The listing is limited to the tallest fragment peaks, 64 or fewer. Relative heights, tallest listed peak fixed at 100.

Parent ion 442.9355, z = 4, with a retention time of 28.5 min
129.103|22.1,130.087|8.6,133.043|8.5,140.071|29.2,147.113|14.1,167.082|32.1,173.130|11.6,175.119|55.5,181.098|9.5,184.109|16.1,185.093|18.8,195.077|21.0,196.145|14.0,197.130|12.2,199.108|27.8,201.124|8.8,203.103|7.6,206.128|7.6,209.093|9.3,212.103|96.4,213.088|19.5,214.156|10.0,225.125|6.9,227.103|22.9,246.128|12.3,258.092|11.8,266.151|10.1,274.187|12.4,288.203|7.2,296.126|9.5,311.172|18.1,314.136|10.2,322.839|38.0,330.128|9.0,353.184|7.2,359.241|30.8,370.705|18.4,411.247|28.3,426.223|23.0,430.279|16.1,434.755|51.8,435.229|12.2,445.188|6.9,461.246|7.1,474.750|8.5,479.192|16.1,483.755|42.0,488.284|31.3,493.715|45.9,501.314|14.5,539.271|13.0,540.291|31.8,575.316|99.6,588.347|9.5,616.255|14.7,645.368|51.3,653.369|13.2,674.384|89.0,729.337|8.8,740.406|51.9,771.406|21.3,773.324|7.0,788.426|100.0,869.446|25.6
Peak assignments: 147.113: y(1), 479.192: y(4), 616.255: y(5), 729.337: y(6), 445.188: y(7)++, 493.715: y(8)++, 129.103: y(1)-H2O, 130.087: y(1)-NH3, 133.043: C(cam) immonium
Assignment: NEEHC(cam)LPC(cam)LHGC(cam)DK (90%)
Modified residues: carbamidomethylation on C5, carbamidomethylation on C8 and carbamidomethylation on C12
Molecular formula: C70H109N23O25S3
Explained intensity: 10%
Cleavages seen: 6 of 13
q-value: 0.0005
Source protein: E3 ubiquitin-protein ligase MYCBP2 (MYCBP2, O75592)
Observed mass: 1767.713 Da
Likely interfering peptide: ETEPESLEHVR (3+, m/z 442.55): 175.119: y(1), 274.187: y(2), 411.247: y(3), 540.291: y(4), 740.406: y(6), 869.446: y(7)

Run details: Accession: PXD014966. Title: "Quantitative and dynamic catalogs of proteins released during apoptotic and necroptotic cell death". Species: Homo sapiens. The sample: treatment: vehicle (DMSO); time: 7 h; method: label-free. Digestion: trypsin. Peptide fragmentation: HCD.